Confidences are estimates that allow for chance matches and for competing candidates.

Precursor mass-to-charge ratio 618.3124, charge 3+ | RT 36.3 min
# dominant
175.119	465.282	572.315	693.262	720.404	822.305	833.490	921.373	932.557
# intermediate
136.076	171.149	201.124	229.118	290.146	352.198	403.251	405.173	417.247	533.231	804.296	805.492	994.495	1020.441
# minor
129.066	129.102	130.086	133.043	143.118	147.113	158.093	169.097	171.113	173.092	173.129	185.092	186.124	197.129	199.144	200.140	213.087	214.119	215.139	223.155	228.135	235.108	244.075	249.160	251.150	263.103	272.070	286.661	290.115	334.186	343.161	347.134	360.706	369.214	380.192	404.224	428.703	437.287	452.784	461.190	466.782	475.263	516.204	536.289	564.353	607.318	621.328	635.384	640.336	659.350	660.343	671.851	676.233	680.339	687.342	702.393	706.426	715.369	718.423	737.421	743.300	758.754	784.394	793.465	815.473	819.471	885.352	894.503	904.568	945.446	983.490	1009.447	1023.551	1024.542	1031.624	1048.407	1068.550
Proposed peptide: LTHLPTGIVVEC[+57.0215]QDDR [firm]
Calculated mass: 1851.9149 Da
Error: +0.3 ppm
Explained intensity: 68%
Cleavages seen: 12 of 15
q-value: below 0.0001
Protein match: Peptide chain release factor 1 (prfA, A0AAE5ZHF3)
Protein positions: 246-261
Taxon: Cupriavidus necator
Precursor neutral mass: 1851.915 Da
Fragment matches:
mz,ion
822.31,y6
921.37,y7
693.26,y5
833.49,b8
932.56,b9
720.40,b7
465.28,b4
175.12,y1
352.20,b3
290.15,y2
1020.44,y8
533.23,y4
804.30,y6-H2O
405.17,y3
417.25,b8++
201.12,internal VE-CO
171.15,internal VV-CO
229.12,internal VE
805.49,a8
143.12,internal GI-CO
215.14,b2
516.20,y4-NH3
347.13,y5++
199.14,internal VV
251.15,internal HL
702.39,b7-H2O
437.29,a4
466.78,b9++
1031.62,b10
461.19,y7++
676.23,y5-NH3
360.71,b7++
197.13,b2-H2O
369.21,internal LPTG
171.11,internal GI
158.09,y1-NH3
223.16,internal HL-CO
815.47,b8-H2O
904.57,a9
133.04,C(cam) immonium
334.19,b3-H2O
Looks chimeric with: FDTLALHAGAAPDPATGAR [z=3] - b2 263.10, y4 404.22, y5 475.26, y6 572.32, y7 687.34, y8 784.39, y11 983.49, b11 1068.55

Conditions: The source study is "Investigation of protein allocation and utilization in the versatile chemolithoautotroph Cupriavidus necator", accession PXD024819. Sample species: Cupriavidus necator H16. Sample details: strain: H16 (DSM 428); genome: GCA_000009285.2; material: whole cells; setting: chemostat steady state; medium: minimal medium, ammonium limitation (fructose carbon source); dilution rate: 0.25 per hour. enzyme=trypsin. Fragmentation was carried out by HCD, with Q Exactive HF as the instrument.